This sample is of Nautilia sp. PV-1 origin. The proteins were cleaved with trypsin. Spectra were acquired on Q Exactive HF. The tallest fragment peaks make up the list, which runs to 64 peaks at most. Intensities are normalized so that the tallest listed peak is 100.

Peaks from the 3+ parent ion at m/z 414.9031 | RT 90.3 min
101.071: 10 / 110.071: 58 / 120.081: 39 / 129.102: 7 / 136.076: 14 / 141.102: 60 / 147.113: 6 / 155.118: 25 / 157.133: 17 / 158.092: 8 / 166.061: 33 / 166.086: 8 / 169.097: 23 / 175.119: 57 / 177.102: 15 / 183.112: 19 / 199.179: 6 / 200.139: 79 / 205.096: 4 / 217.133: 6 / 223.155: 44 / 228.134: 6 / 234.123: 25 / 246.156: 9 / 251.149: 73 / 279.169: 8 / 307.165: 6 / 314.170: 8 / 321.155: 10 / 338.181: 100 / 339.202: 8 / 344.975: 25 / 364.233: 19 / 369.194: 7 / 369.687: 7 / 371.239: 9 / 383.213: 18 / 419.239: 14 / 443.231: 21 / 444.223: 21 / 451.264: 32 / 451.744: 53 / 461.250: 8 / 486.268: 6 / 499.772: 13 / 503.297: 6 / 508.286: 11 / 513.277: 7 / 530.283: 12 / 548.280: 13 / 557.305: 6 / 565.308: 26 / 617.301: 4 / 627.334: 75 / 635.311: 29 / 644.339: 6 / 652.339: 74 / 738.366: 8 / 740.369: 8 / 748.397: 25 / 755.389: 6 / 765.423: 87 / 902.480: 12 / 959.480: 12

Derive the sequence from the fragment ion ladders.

With m/z 414.9031 and charge 3+, the precursor has a neutral mass of 1241.687 Da.

y-ion series, C-terminus onward, starting at 19.018 (water plus a proton):
y1 175.119: +156.101 = R
y2 338.181: +163.062 = Y
y3 451.264: +113.083 = L/I
y4 565.308: +114.044 = N
y5 652.339: +87.031 = S
y6 765.423: +113.084 = L/I
y7 902.480: +137.057 = H
How far from the last y ion to MH+? 340.21 = an open gap

These singly charged ions give only part of the sequence: <gap 340.21>HLSNLYR. Mass does not tell L from I, so L stands for either.

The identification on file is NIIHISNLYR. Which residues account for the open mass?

Gap 340.21 -> NII (340.211)
Its calculated mass is 1241.688 Da, and the precursor gives 1241.687.

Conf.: very high
Assigned peaks: immonium H = 110.071; immonium Y = 136.076; y1-NH3 = 158.092; y1 = 175.119; a2 = 200.139; internal IH-CO = 223.155; b2 = 228.134; internal IH = 251.149; y2-NH3 = 321.155; y2 = 338.181; internal IIH = 364.233; y6++ = 383.213; y7-NH3++ = 443.231; y3 = 451.264; y7++ = 451.744; b4-NH3 = 461.250; y8-NH3++ = 499.772; y8++ = 508.286; y4-NH3 = 548.280; y4 = 565.308; y5-NH3 = 635.311; y5 = 652.339; y6-NH3 = 748.397; y6 = 765.423; y7 = 902.480